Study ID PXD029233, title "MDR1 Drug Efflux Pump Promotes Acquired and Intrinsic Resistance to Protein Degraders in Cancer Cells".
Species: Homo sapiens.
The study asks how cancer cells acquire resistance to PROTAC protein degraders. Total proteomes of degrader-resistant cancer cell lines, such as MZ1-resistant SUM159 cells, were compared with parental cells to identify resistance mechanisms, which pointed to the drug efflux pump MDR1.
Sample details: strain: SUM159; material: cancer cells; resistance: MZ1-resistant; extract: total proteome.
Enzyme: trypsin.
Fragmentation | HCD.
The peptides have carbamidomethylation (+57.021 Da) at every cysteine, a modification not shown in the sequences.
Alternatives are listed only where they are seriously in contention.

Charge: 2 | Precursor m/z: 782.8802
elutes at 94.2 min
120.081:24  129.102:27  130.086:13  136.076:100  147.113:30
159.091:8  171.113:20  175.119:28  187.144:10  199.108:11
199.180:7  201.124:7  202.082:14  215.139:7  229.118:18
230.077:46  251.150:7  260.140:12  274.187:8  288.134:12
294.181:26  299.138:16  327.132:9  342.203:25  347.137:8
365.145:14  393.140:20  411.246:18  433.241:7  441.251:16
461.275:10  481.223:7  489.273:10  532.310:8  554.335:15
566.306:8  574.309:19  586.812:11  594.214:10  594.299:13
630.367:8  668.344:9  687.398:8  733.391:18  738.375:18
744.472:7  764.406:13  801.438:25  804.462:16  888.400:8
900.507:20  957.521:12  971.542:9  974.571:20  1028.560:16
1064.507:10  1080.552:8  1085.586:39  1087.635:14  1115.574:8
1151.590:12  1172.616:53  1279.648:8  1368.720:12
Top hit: (+43.01)-DAYSGGAVNLYHVR [0.85]
Elemental formula: C68H101N21O22; Theoretical neutral mass: 1563.7430 Da; Mass error: +1.8 ppm; Source protein: Proteasome subunit beta type-5 (PSMB5, P28074); Location: 226-239; Neutral mass: 1563.746 Da; Residues whose order the peaks leave open: D1-A2
Annotation:
120.081:24[unknown]  129.102:27[unknown]  130.086:13[unknown]  136.076:100[immonium Y]  147.113:30[unknown]
159.091:8[unknown]  171.113:20[int(AV)]  175.119:28[y1]  187.144:10[unknown]  199.108:11[unknown]
199.180:7[unknown]  201.124:7[unknown]  202.082:14[a2]  215.139:7[unknown]  229.118:18[unknown]
230.077:46[b2]  251.150:7[unknown]  260.140:12[unknown]  274.187:8[y2]  288.134:12[unknown]
294.181:26[unknown]  299.138:16[unknown]  327.132:9[unknown]  342.203:25[unknown]  347.137:8[unknown]
365.145:14[a3]  393.140:20[b3]  411.246:18[y3]  433.241:7[unknown]  441.251:16[unknown]
461.275:10[unknown]  481.223:7[unknown]  489.273:10[unknown]  532.310:8[unknown]  554.335:15[unknown]
566.306:8[unknown]  574.309:19[y4]  586.812:11[y11++]  594.214:10[b6]  594.299:13[unknown]
630.367:8[unknown]  668.344:9[y12++]  687.398:8[y5]  733.391:18[unknown]  738.375:18[unknown]
744.472:7[unknown]  764.406:13[unknown]  801.438:25[y6]  804.462:16[unknown]  888.400:8[unknown]
900.507:20[y7]  957.521:12[unknown]  971.542:9[y8]  974.571:20[unknown]  1028.560:16[y9]
1064.507:10[unknown]  1080.552:8[unknown]  1085.586:39[y10]  1087.635:14[unknown]  1115.574:8[unknown]
1151.590:12[unknown]  1172.616:53[y11]  1279.648:8[unknown]  1368.720:12[unknown]